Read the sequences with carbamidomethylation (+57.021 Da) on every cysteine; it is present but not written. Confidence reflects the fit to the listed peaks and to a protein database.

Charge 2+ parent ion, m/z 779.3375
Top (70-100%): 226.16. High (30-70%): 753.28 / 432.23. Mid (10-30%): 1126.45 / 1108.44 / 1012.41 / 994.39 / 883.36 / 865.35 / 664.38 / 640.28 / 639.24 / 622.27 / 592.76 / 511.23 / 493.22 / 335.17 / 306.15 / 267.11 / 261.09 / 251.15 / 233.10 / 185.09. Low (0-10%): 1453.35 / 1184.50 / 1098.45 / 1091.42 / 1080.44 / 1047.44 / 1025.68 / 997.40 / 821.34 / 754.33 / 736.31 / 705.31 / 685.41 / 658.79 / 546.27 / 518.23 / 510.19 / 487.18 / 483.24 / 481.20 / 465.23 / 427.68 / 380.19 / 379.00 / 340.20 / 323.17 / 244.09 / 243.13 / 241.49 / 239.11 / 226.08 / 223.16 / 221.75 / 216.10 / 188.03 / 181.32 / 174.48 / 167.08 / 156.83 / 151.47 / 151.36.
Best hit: EMIHENEENPKGM (secure, 99%)
Chemical formula: C63H100N18O24S2
Calculated mass: 1556.6599 Da
Backbone bonds with an ion: 9 of 12
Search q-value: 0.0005
Protein: tRNA (cytosine(34)-C(5))-methyltransferase (nsun-2, Q9BL15)
Species: Caenorhabditis elegans
Measured neutral mass: 1556.660 Da
Order not shown by the fragments: E1-M2, K11-M13
Fragment matches:
internal EN-CO 216.10
internal IH-CO 223.16
internal EN-H2O 226.08
internal PK 226.16
a2 233.10
internal HE-CO 239.11
internal EN 244.09
internal IH 251.15
b2 261.09
internal HE 267.11
y3 335.17
internal NPK 340.20
internal IHE 380.19
y4 432.23
a4 483.24
internal NEEN 487.18
b4-H2O 493.22
internal HENE 510.19
b4 511.23
y5 546.27
y10++ 592.76
b5-H2O 622.27
b5 640.28
b6-H2O 736.31
b6 754.33
b7-H2O 865.35
b7 883.36
b8-H2O 994.39
b8 1012.41
y9 1047.44
a9 1098.45
b9-H2O 1108.44
b9 1126.45
y10 1184.50

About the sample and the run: Sample: Caenorhabditis elegans. Sample conditions: strain: syp-4::ha(ie29); gfp::cosa-1(meIs8); genotype: HA-tagged SYP-4, GFP-tagged COSA-1; material: meiotic nuclei from germline; time: young adult (48 hours after L1); medium: peptone-enriched nematode growth medium with E. coli OP50; treatment: bait: anti-HA antibody (SYP-4::HA); extract: anti-HA immunoprecipitation, in-gel digestion. Proteolysis was carried out with chymotrypsin.